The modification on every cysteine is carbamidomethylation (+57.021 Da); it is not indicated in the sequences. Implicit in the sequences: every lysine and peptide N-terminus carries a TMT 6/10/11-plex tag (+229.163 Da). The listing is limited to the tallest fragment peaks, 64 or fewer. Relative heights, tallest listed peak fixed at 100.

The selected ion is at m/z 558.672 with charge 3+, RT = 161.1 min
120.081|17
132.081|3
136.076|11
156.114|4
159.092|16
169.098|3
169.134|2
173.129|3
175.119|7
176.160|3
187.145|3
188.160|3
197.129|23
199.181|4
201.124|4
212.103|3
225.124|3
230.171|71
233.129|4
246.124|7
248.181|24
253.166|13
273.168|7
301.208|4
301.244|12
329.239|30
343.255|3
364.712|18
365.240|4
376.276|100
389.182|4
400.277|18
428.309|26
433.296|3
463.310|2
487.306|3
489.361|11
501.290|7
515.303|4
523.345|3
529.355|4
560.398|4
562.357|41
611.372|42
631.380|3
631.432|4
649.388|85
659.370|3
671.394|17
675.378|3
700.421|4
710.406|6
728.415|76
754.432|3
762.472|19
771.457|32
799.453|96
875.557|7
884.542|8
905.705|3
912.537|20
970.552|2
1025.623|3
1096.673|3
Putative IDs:
#1 VVENGALLSWK, probability 0.99
Mods: only the fixed ones | Explained intensity: 71% | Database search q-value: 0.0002 | Protein: Dystroglycan 1 (DAG1, Q14118) | Observed mass: 1672.994 Da
Peak annotations:
W immonium: 159.092
int LS-CO: 173.129
int LS: 201.124
cleaved tag: 230.171
y2-NH3^2+: 273.168
a1: 301.244
b1: 329.239
y1: 376.276
b2: 428.309
a3: 529.355
y2: 562.357
y3-H2O: 631.380
y3: 649.388
b4: 671.394
a5: 700.421
b5-H2O: 710.406
b5: 728.415
y4: 762.472
a6: 771.457
b6: 799.453
y5: 875.557
a7: 884.542
b7: 912.537
b8: 1025.623

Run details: The sample was taken from Homo sapiens. The digesting enzyme was trypsin. The measurements used Q Exactive as the mass spectrometer and HCD for fragmentation.